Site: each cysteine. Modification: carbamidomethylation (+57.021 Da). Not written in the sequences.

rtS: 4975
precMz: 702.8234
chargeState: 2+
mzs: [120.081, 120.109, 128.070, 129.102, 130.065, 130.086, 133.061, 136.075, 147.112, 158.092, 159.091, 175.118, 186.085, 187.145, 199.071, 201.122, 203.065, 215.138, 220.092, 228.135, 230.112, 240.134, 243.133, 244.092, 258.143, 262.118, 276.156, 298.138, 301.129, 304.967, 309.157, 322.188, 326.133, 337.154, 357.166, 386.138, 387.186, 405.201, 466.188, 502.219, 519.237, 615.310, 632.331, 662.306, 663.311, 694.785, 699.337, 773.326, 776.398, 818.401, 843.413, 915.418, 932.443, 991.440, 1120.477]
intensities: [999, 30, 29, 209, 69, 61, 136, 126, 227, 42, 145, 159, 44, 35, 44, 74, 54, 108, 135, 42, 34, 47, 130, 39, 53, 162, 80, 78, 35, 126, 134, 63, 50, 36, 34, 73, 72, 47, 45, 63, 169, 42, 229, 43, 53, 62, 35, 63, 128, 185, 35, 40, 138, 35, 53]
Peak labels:
| m/z | ion |
|---|---|
| 147.112 | y1 +K |
| 276.156 | y2 +E |
| 405.201 | y3 +E |
| 519.237 | y4 +N |
| 632.331 | y5 +L |
| 818.401 | y6 +W |
| 932.443 | y7 +N |
| 326.133 | b3 +(pyro)-QDV |
| 773.326 | b6 +FNW |
| 129.102 | y1-H2O |
| 130.086 | y1-NH3 |
| 258.143 | y2-H2O |
| 387.186 | y3-H2O |
| 502.219 | y4-NH3 |
| 615.310 | y5-NH3 |
| 915.418 | y7-NH3 |
| 199.071 | a2 |
| 298.138 | a3 |
| 228.135 | internal LN |
| 244.092 | internal NE |
| 262.118 | internal FN |
| 301.129 | internal NW |
| 120.081 | imm F |
| 159.091 | imm W |
Match: (pyro)-QDVFNWLNEEK
Conf.: 0.99
Lower-ranked matches: none
Modifications: cyclisation to pyroglutamate on the N-terminus; Elemental formula: C64H89N15O21; Calculated monoisotopic mass: 1403.6357 Da; Error: -2.5 ppm; Matched intensity: 60%; Bond coverage: 8 of 10; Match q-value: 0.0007; Organism: Mus musculus; Neutral mass: 1403.632 Da; Order not fixed by the main ion series: Q1-V3

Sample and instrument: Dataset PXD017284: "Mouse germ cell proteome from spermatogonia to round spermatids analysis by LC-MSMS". Source organism: Mus musculus. The sample: material: male germ cells; time: round spermatids; fraction: fraction 1. Enzyme: trypsin. Setup: Q Exactive HF, HCD.